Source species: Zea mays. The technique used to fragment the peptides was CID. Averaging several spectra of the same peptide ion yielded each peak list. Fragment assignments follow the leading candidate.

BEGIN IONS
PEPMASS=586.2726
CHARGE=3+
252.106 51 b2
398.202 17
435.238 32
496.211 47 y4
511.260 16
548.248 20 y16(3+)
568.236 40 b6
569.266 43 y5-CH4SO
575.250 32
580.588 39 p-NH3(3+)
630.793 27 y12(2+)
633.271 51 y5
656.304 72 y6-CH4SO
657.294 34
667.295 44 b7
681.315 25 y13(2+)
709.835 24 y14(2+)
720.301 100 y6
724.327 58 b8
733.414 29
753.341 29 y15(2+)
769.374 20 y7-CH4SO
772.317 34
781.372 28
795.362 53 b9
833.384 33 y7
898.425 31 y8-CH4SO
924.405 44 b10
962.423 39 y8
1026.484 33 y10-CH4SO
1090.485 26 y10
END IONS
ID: NHSGTAVGAELSHSM(ox)SR, 0.99
Explained intensity: 81%
Bond coverage: 13 of 16
Taxon: Zea mays